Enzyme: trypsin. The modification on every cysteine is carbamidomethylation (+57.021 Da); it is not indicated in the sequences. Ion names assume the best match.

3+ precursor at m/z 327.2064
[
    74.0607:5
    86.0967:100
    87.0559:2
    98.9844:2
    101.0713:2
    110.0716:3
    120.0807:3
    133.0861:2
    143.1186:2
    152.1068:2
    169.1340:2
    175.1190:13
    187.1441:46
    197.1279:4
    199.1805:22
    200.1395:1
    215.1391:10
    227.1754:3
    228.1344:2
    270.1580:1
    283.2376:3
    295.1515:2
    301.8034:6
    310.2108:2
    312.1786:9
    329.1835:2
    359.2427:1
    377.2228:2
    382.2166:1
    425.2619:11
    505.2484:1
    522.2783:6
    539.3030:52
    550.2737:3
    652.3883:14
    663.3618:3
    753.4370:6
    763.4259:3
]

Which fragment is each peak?
175.12 -> y1 +R; 312.18 -> y2 +H; 425.26 -> y3 +L; 539.30 -> y4 +N; 270.16 -> y4^2; 652.39 -> y5 +L; 753.44 -> y6 +T; 377.22 -> y6^2; 227.18 -> b2 +LL; 295.15 -> y2-NH3; 522.28 -> y4-NH3; 310.21 -> b3-H2O; 199.18 -> a2; 187.14 -> internal LT-CO; 197.13 -> internal LT-H2O; 200.14 -> internal LN-CO; 215.14 -> internal LT; 228.13 -> internal LN; 329.18 -> internal TLN; 74.06 -> Imm-T; 86.10 -> Imm-L/I; 87.06 -> Imm-N; 110.07 -> Imm-H

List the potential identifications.
LLTLNLHR
Conf.: confident